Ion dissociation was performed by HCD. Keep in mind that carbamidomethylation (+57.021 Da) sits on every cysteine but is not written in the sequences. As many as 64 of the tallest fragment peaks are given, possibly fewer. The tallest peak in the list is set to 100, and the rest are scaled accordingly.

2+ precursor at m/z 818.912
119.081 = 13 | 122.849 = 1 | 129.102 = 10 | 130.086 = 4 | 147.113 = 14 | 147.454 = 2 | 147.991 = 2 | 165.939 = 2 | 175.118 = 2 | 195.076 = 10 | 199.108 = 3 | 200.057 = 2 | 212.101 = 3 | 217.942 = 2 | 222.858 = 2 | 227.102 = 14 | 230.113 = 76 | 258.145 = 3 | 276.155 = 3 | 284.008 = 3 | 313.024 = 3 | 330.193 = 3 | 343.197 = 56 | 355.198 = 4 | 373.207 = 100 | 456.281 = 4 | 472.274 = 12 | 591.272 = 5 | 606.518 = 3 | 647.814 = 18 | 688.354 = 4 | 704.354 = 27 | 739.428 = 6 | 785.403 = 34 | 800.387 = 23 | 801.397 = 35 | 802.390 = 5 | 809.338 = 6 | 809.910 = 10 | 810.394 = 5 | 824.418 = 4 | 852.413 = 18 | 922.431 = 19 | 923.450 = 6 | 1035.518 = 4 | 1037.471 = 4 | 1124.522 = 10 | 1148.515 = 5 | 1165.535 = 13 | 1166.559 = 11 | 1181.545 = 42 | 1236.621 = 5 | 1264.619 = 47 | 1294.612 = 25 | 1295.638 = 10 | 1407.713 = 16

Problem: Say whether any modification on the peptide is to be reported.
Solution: The answer is no.

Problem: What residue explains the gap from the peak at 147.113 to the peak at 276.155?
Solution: The difference is 129.042, which corresponds to glutamate (E), residue mass 129.043.

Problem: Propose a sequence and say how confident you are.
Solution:
- TQLLGSDHPSEVPEK | 0.99

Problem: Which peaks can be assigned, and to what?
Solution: 373.207 is y3, 230.113 is b2, 343.197 is b3, 1264.619 is b12, 1181.545 is y11, 785.403 is y7, 704.354 is y13 2+, 1294.612 is y12, 647.814 is y12 2+, 852.413 is b8, 1407.713 is y13, 147.113 is y1, 227.102 is int PE, 1165.535 is b11, 472.274 is y4, 129.102 is y1-H2O, 809.910 is precursor-H2O 2+, 1124.522 is y10, 810.394 is precursor-NH3 2+, 1236.621 is a12, 591.272 is y11 2+, 1148.515 is b11-NH3, 355.198 is y3-H2O, 688.354 is y6, 456.281 is b4, 130.086 is y1-NH3, 1037.471 is y9, 276.155 is y2, 258.145 is y2-H2O, 212.101 is b2-H2O, 199.108 is int PE-CO

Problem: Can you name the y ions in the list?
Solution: y1, y2, y3, y4, y6, y7, y9, y10, y11, y12 and y13.

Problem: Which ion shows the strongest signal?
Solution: Peak at m/z 373.207, assigned y3: the last 3 residues (PEK), charge 1+.

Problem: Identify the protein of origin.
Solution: Zinc finger FYVE domain-containing protein 1 (ZFYVE1, Q9HBF4), residues 324 to 338.

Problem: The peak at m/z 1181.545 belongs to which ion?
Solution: m/z 1181.545 is identified as y11, representing the last 11 residues (GSDHPSEVPEK), charge 1+.